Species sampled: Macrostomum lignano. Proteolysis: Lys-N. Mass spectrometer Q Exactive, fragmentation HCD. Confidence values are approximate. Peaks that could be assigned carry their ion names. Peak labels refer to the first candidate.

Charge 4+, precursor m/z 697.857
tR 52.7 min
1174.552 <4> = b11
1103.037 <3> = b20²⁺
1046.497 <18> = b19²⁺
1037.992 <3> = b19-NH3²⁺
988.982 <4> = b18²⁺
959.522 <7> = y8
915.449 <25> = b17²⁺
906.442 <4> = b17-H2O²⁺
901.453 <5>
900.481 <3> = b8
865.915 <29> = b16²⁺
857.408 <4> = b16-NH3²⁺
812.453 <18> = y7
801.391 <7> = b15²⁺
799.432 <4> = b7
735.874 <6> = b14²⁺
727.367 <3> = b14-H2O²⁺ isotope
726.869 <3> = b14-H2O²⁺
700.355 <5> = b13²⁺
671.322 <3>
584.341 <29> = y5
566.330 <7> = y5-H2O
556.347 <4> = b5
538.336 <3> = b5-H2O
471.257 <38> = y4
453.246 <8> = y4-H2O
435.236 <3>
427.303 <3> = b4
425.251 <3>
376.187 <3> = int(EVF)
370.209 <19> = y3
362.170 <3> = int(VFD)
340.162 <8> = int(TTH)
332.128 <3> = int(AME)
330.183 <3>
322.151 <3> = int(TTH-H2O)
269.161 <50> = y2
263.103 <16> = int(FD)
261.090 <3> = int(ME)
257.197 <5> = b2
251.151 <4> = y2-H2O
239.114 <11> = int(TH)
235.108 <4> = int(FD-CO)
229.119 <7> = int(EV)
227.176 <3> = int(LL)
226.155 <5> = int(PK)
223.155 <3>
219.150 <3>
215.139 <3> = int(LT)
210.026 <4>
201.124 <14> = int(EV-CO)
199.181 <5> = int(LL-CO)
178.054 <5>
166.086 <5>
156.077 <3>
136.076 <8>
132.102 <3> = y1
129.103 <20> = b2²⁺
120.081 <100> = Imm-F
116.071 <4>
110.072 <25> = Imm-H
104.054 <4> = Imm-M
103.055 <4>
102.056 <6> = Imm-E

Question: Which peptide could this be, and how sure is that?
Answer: KKGIENETC(+57.02)GGPKAMEVFDLLTTHI - 0.99

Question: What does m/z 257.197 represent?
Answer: The ion observed at m/z 257.197 is b2. It represents the first 2 residues (KK), charge 1+.

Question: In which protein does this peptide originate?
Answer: WSC domain-containing protein (BOX15_Mlig011934g1, A0A267DYE1), residues 213 to 237.

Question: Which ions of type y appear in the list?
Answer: y1, y2, y3, y4, y5, y7 and y8.

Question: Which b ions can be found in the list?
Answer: b2, b4, b5, b7, b8, b11, b13, b14, b15, b16, b17, b18, b19 and b20.